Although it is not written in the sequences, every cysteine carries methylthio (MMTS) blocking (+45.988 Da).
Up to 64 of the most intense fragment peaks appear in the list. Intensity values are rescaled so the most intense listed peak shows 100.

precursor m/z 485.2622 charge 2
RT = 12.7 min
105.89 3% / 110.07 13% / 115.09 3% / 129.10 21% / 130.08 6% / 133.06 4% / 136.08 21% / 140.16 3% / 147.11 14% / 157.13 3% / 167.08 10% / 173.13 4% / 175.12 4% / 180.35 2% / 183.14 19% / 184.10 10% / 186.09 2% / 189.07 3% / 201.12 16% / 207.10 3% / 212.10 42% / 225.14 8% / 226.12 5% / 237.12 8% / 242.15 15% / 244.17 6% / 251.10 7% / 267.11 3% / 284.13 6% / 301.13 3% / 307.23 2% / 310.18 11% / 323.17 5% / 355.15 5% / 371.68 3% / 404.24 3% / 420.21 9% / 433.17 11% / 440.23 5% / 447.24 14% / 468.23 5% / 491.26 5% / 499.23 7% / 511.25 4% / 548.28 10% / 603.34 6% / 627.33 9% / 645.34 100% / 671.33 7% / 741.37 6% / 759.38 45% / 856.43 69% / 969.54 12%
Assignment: LPNPTHYK (prob. 0.99)
Monoisotopic mass: 968.5080 Da | Precursor error: +1.9 ppm | Share of listed intensity explained: 64% | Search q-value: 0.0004 | Observed mass: 968.510 Da | Residues the ladder does not order: none
Fragment matches: 110.07 = imm(H), 129.10 = y1-H2O+, 136.08 = imm(Y), 147.11 = y1+, 212.10 = internal-PN, 301.13 = internal-HY, 310.18 = y2+, 323.17 = y5++, 420.21 = y7-NH3++, 447.24 = y3+, 499.23 = internal-PTHY, 548.28 = y4+, 627.33 = y5-H2O+, 645.34 = y5+, 741.37 = y6-H2O+, 759.38 = y6+, 856.43 = y7+

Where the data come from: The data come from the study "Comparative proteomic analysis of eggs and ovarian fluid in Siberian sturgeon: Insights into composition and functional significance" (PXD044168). The sample was obtained from Acipenser baerii. Cleavage enzyme: trypsin. Acquired on Orbitrap Exploris 480.